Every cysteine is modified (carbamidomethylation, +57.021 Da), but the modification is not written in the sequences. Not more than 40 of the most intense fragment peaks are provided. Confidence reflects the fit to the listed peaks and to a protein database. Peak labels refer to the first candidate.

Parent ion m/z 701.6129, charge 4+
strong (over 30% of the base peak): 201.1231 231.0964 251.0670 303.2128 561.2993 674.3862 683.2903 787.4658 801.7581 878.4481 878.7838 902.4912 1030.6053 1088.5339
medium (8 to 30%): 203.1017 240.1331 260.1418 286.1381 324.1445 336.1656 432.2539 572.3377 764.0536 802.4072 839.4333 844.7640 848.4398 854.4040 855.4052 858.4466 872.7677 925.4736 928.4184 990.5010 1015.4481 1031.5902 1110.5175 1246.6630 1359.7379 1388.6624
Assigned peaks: y2 = 303.2128 | y3 = 432.2539 | y4 = 561.2993 | y5 = 674.3862 | y6 = 787.4658 | y7 = 902.4912 | y8 = 1030.6053 | y11 = 1359.7379 | y16^2 = 990.5010 | y19^3 = 764.0536 | y20^3 = 801.7581 | y21^3 = 844.7640 | y22^3 = 878.4481 | int(PAA) = 240.1331 | y22^3 M+1 = 878.7838
Proposed peptide: AVTELGRPAAEYWNSQKDILEEKR
Confidence: very high
Close rivals: none found
Modified residues: none | Molecular formula: C123H195N35O40 | Theoretical neutral mass: 2802.4301 Da | Share of listed intensity explained: 48% | Bonds covered: 13 of 23 | Organism: Homo sapiens | Precursor neutral mass: 2802.422 Da | Residues whose order the peaks leave open: A1-V2, G6-P8, A9-W13, N14-Q16, K23-R24

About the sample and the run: Origin (species): Homo sapiens. Sample conditions: material: colon mucosa biopsy (sigmoid); clinical group: ulcerative colitis (non-inflamed tissue); method: nanoLC C18, Q Exactive Plus, positive DDA, label-free. Protease used: trypsin. The spectra were recorded with HCD fragmentation.